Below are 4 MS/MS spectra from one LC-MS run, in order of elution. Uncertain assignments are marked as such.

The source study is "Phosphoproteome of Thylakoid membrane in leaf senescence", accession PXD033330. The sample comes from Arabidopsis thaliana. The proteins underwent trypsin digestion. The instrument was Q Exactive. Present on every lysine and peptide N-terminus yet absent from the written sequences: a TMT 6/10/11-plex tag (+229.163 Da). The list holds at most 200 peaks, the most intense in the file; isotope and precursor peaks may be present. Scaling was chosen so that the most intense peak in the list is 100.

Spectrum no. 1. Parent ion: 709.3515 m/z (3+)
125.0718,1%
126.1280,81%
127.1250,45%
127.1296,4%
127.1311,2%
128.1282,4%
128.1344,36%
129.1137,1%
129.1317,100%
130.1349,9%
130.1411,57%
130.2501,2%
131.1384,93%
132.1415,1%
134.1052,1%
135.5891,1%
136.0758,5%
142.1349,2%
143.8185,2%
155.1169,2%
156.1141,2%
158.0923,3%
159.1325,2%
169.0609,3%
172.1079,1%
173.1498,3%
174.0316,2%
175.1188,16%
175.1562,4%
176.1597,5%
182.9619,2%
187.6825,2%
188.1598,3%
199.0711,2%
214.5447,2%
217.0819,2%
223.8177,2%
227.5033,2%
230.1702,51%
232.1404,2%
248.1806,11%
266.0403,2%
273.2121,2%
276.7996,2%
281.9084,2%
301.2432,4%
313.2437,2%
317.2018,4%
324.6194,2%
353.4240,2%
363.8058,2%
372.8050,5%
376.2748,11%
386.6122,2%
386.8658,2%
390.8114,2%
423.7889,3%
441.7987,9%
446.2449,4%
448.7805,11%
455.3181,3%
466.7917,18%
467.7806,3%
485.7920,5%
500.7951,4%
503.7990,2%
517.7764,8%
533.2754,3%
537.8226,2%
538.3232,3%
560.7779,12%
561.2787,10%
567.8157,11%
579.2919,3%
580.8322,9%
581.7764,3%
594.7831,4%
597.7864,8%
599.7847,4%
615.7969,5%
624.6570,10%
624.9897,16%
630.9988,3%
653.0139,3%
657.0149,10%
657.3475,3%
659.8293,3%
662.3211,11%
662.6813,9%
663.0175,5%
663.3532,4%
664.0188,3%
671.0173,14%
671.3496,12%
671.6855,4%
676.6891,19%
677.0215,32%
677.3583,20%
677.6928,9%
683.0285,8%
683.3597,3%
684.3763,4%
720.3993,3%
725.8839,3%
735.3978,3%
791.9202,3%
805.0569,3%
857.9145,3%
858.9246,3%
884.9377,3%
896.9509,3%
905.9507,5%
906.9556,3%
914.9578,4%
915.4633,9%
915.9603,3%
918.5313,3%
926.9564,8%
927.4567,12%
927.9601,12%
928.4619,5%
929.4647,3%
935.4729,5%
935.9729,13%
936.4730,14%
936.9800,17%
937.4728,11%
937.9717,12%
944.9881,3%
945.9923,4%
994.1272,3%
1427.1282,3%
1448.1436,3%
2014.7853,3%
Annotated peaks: [(175.1188, "y(1) +R"), (232.1404, "y(2) +G"), (317.2018, "b(1) +S"), (446.2449, "b(2) +E"), (533.2754, "b(3) +S"), (662.3211, "b(4) +E"), (158.0923, "y(1)-NH3"), (918.5313, "y(6)-H3PO4"), (537.8226, "y(7)-H3PO4++"), (725.8839, "b(8)-NH3++"), (857.9145, "b(10)-NH3++"), (676.6891, "prec-H3PO4+++"), (129.1137, "Imm-R"), (136.0758, "Imm-Y"), (230.1702, "tag ion"), (126.1280, "reporter"), (127.1250, "reporter"), (127.1296, "reporter"), (127.1311, "reporter"), (128.1282, "reporter"), (128.1344, "reporter"), (129.1317, "reporter"), (130.1349, "reporter"), (130.1411, "reporter"), (131.1384, "reporter"), (132.1415, "reporter isotope"), (677.0215, "prec-H3PO4+++ isotope"), (677.3583, "prec-H3PO4+++ 2nd isotope"), (677.6928, "prec-H3PO4+++ 3rd isotope")]
Matches:
1. SESEYERKPS(ph)YGR: likely
2. SESEY(ph)ERKPSYGR: unlikely
The site of the modification is ambiguous.

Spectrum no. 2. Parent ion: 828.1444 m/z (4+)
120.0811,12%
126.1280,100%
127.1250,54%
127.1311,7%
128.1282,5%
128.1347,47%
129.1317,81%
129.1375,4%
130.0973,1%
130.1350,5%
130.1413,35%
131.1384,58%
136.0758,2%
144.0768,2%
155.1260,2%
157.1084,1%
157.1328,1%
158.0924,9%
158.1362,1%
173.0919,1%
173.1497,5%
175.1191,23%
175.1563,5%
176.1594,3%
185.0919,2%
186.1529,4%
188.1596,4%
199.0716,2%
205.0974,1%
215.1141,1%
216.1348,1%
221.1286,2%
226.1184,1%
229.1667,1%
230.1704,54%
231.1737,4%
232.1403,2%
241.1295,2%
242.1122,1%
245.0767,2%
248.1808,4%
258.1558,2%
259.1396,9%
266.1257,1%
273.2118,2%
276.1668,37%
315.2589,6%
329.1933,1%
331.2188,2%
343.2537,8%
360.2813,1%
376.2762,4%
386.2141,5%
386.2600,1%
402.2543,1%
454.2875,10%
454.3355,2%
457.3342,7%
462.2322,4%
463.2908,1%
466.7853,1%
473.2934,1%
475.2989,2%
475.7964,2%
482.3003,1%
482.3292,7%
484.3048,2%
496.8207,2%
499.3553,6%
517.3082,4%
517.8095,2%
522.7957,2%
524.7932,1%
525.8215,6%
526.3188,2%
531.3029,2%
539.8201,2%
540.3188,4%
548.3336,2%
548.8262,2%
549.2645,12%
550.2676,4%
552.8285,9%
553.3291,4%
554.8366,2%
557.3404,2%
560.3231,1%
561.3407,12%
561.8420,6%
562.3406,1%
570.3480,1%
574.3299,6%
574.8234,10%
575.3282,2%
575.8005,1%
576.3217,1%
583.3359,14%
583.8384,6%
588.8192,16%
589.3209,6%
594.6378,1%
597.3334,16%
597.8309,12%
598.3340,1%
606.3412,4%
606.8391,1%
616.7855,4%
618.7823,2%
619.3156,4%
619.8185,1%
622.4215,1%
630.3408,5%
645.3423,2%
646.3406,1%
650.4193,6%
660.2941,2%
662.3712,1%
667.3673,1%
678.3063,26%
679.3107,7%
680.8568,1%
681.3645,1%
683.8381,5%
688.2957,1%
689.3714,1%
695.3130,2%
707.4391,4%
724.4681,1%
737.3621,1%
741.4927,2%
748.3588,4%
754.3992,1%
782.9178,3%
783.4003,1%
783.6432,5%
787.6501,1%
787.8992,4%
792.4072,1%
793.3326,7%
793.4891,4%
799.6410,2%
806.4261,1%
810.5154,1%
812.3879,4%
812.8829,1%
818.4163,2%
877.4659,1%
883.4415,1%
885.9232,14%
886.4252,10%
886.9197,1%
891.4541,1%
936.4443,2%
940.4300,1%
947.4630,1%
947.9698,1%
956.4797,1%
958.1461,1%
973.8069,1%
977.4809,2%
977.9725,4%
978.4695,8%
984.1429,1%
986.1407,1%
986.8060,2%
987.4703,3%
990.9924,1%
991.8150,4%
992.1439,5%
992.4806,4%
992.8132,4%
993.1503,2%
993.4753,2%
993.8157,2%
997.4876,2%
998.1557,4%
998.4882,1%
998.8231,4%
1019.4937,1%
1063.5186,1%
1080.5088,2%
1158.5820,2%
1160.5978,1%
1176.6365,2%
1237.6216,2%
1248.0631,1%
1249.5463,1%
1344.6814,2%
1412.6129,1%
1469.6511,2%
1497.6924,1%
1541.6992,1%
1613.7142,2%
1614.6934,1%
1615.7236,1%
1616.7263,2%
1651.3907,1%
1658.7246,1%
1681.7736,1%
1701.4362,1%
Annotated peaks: [(175.1191, "y(1) +R"), (276.1668, "y(2) +T"), (462.2322, "y(4) +GE"), (549.2645, "y(5) +S"), (678.3063, "y(6) +E"), (793.3326, "y(7) +D"), (575.8005, "y(8)++ +K"), (1237.6216, "y(9) +S"), (619.3156, "y(9)++"), (683.8381, "y(10)++ +E"), (748.3588, "y(11)++ +E"), (812.3879, "y(13)++ +GA"), (885.9232, "y(14)++ +F"), (936.4443, "y(15)++ +T"), (343.2537, "b(1) +I"), (499.3553, "b(2) +R"), (724.4681, "b(5) +PAG"), (157.1084, "y(1)-H2O"), (158.0924, "y(1)-NH3"), (258.1558, "y(2)-H2O"), (259.1396, "y(2)-NH3"), (660.2941, "y(6)-H2O"), (482.3292, "b(2)-NH3"), (650.4193, "b(4)-NH3"), (707.4391, "b(5)-NH3"), (793.4891, "b(6)-H3PO4"), (475.2989, "b(7)-H3PO4++"), (539.8201, "b(8)-H3PO4++"), (597.3334, "b(9)-H3PO4++"), (315.2589, "a(1)"), (205.0974, "int(FG)"), (226.1184, "int(PAG)"), (245.0767, "int(ED)"), (473.2934, "int(KD)"), (560.3231, "int(SKD)"), (689.3714, "int(ESKD)"), (120.0811, "Imm-F"), (230.1704, "tag ion"), (126.1280, "reporter"), (127.1250, "reporter"), (127.1311, "reporter"), (128.1282, "reporter"), (128.1347, "reporter"), (129.1317, "reporter"), (129.1375, "reporter"), (130.1350, "reporter"), (130.1413, "reporter"), (131.1384, "reporter"), (231.1737, "tag ion isotope"), (475.7964, "b(7)-H3PO4++ isotope"), (550.2676, "y(5) isotope"), (597.8309, "b(9)-H3PO4++ isotope"), (598.3340, "b(9)-H3PO4++ 2nd isotope"), (619.8185, "y(9)++ isotope"), (679.3107, "y(6) isotope"), (812.8829, "y(13)++ isotope"), (886.4252, "y(14)++ isotope"), (886.9197, "y(14)++ 2nd isotope")]
Matches:
1. IRPAGS(ph)REDM(ox)TFGAEESKDESGETR: probable
2. IRPAGSREDM(ox)T(ph)FGAEESKDESGETR: unlikely
The site of the modification is ambiguous.
Chemical formula: C127[13C]8H220N37[15N]2O53PS

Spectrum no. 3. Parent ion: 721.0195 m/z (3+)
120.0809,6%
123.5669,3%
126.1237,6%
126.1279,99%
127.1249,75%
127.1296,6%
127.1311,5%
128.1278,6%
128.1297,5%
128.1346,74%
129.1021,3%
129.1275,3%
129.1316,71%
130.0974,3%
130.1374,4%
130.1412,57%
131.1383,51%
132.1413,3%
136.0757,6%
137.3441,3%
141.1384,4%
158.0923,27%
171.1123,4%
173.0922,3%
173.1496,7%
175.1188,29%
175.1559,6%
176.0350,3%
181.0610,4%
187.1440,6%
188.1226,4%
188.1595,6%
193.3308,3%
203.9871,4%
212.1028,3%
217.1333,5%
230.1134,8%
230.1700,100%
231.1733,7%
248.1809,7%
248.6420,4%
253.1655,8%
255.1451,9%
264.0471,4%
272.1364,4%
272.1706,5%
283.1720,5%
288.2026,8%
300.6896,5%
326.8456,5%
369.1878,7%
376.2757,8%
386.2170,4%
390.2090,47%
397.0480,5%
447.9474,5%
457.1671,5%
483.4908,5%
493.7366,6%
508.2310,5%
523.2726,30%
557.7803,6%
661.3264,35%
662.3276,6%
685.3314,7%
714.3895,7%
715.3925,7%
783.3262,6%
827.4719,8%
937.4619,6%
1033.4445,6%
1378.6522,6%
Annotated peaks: [(175.1188, "y(1) +R"), (272.1706, "y(2) +P"), (386.2170, "y(3) +N"), (714.3895, "y(6) +TQV"), (827.4719, "y(7) +I"), (1033.4445, "b(7)"), (158.0923, "y(1)-NH3"), (255.1451, "y(2)-NH3"), (369.1878, "y(3)-NH3"), (120.0809, "Imm-F"), (230.1700, "tag ion"), (126.1237, "reporter"), (126.1279, "reporter"), (127.1249, "reporter"), (127.1296, "reporter"), (127.1311, "reporter"), (128.1278, "reporter"), (128.1297, "reporter"), (128.1346, "reporter"), (129.1275, "reporter"), (129.1316, "reporter"), (130.1374, "reporter"), (130.1412, "reporter"), (131.1383, "reporter"), (132.1413, "reporter isotope"), (231.1733, "tag ion isotope"), (715.3925, "y(6) isotope")]
Matches:
1. SFTSS(ph)VDEATITQVNPR: unlikely
2. SFTS(ph)SVDEATITQVNPR: unlikely
3. SFT(ph)SSVDEATITQVNPR: unlikely
4. S(ph)FTSSVDEATITQVNPR: unlikely
The site of the modification is ambiguous.

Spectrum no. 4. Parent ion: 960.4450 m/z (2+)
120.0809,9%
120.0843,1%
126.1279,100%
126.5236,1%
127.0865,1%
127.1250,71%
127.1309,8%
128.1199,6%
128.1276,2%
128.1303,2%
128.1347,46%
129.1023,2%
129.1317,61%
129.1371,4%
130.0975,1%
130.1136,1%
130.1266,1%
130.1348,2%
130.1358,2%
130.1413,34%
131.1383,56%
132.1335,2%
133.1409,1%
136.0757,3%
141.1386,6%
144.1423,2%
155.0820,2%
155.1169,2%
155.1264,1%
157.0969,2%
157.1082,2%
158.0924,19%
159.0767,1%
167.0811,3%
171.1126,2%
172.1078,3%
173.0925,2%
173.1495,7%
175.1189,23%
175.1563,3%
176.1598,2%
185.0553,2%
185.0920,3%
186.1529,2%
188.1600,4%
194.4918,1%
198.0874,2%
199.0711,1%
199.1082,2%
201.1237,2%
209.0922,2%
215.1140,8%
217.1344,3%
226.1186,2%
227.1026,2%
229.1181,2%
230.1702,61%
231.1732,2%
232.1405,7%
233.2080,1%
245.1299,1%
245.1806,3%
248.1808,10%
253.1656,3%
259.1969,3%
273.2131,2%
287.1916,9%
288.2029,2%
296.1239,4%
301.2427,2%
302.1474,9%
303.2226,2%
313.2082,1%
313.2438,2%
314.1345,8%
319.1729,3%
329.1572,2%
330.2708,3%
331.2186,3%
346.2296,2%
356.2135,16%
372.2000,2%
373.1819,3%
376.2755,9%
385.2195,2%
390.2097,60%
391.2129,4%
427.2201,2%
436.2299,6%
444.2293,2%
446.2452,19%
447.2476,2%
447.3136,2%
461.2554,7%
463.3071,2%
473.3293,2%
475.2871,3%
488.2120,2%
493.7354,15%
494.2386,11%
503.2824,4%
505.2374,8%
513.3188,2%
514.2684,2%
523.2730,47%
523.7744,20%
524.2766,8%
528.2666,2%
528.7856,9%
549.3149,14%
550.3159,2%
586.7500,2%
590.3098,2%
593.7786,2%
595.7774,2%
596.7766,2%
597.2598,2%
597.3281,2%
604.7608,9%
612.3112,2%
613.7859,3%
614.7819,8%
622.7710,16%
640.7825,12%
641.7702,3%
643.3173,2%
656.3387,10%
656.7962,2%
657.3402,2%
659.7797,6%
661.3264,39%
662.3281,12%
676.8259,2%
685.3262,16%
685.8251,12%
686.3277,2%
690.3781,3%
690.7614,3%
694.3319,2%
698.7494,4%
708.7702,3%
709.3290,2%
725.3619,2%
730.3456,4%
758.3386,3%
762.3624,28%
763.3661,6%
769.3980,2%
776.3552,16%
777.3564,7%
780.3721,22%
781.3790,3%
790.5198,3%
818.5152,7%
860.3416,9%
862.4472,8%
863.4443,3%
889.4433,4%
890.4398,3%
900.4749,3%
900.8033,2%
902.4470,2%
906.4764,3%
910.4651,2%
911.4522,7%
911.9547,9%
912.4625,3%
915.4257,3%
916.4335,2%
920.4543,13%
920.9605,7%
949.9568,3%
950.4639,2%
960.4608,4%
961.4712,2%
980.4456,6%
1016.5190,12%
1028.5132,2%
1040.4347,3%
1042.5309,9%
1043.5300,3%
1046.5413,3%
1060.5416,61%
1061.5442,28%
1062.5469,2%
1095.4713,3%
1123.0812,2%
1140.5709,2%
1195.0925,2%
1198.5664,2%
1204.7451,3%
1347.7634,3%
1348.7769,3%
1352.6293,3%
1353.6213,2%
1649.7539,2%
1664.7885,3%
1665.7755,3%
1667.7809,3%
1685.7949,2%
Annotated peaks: [(175.1189, "y(1) +R"), (232.1405, "y(2) +G"), (436.2299, "y(4) +GF"), (549.3149, "y(5) +I"), (862.4472, "y(8) +PSE"), (1060.5416, "y(10) +PT"), (287.1916, "b(1) +G"), (860.3416, "b(6)"), (157.1082, "y(1)-H2O"), (158.0924, "y(1)-NH3"), (215.1140, "y(2)-NH3"), (661.3264, "y(6)-NH3"), (1042.5309, "y(10)-H2O"), (356.2135, "b(2)-H3PO4"), (503.2824, "b(3)-H3PO4"), (590.3098, "b(4)-H3PO4"), (762.3624, "b(6)-H3PO4"), (1040.4347, "b(8)-H2O"), (259.1969, "a(1)"), (911.4522, "prec-H3PO4++"), (296.1239, "int(DPT-H2O)"), (314.1345, "int(DPT)"), (427.2201, "int(PSEI)"), (120.0809, "Imm-F"), (230.1702, "tag ion"), (126.1279, "reporter"), (127.1250, "reporter"), (127.1309, "reporter"), (128.1276, "reporter"), (128.1303, "reporter"), (128.1347, "reporter"), (129.1317, "reporter"), (129.1371, "reporter"), (130.1348, "reporter"), (130.1358, "reporter"), (130.1413, "reporter"), (131.1383, "reporter"), (231.1732, "tag ion isotope"), (550.3159, "y(5) isotope"), (662.3281, "y(6)-NH3 isotope"), (763.3661, "b(6)-H3PO4 isotope"), (863.4443, "y(8) isotope"), (911.9547, "prec-H3PO4++ isotope"), (912.4625, "prec-H3PO4++ 2nd isotope"), (1043.5300, "y(10)-H2O isotope"), (1061.5442, "y(10) isotope"), (1062.5469, "y(10) 2nd isotope")]
Matches:
1. GS(ph)FSGDPTPSEIGFGR: likely
2. GSFS(ph)GDPTPSEIGFGR: unlikely
The site of the modification is ambiguous.